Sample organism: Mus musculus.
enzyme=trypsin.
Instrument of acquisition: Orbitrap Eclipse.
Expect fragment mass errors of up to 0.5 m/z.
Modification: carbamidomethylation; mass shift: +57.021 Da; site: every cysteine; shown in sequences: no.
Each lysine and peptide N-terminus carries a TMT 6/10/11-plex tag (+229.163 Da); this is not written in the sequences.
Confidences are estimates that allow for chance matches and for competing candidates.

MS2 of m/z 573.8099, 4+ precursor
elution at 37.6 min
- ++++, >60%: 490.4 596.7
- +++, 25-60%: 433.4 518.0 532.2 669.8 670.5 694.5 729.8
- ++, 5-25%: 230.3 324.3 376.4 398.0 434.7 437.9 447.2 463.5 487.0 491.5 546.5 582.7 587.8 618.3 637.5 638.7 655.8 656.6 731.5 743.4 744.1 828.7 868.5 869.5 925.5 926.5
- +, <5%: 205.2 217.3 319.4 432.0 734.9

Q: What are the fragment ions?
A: y1 (376.4) | y2 (433.4) | y2(2+) (217.3) | y3 (490.4) | y4 (637.5) | y4(2+) (319.4) | y5 (694.5) | b4 (618.3) | b5 (731.5) | b6 (868.5) | b6(2+) (434.7) | b7 (925.5) | b7(2+) (463.5) | b8(2+) (532.2) | b9(2+) (596.7) | b9(3+) (398.0) | b10(2+) (669.8) | b10(3+) (447.2) | b11(2+) (743.4) | b13(2+) (828.7) | y3 M+1 (491.5) | b6 M+1 (869.5) | b7 M+1 (926.5)

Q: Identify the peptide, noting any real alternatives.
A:
  TGETIHGHEFFIGFGGK, secure, 99%